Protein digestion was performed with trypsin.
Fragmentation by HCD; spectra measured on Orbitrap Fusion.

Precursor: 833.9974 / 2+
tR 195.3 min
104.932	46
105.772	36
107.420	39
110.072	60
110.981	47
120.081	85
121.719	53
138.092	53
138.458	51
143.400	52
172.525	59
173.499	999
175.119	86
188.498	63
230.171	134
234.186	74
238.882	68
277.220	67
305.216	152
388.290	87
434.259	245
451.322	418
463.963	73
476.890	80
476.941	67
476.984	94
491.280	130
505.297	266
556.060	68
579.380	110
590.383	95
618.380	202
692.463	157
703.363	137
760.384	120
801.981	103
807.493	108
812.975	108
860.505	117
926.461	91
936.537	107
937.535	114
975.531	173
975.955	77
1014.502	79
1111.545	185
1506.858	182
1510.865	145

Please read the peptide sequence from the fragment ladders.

The 2+ precursor at m/z 833.9974 corresponds to a neutral mass of 1665.980 Da.

y ions read from the C-terminal end; the starting point is water plus a proton (19.018):
y1 451.322: +432.304 = K(+304.21)
y2 579.380: +128.058 = Q
y3 692.463: +113.083 = L/I
y4 807.493: +115.030 = D
y5 936.537: +129.044 = E
Remaining mass between the last y ion and MH+: 730.45 = a gap, not read here

b series (read from the N-terminus; start 1.007, a proton):
b1 434.259: +433.252 = E with the terminal +304.21
b2 505.297: +71.038 = A
b3 618.380: +113.083 = L/I
b5 860.505: +242.125 = a gap that could be E + L/I
b6 975.531: +115.026 = D
Delta mass, final b ion to full peptide (MH+ minus water): 673.45 = a gap, not read here

b 618.380 plus y 936.537 differs from the neutral mass plus two protons by 113.08 = L/I

The matching peptide is (+304.21)-EAILEDLQK(+304.21); 1665.980 Da is its calculated mass. The ladders do not distinguish L from I.

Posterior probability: 0.99
Matched peaks: {"y1": 451.322, "y2": 579.380, "y3": 692.463, "y4": 807.493, "y5": 936.537, "b1": 434.259, "b2": 505.297, "b3": 618.380, "b5": 860.505, "b6": 975.531, "a3": 590.383, "tag ion": 305.216, "y5 M+1": 937.535}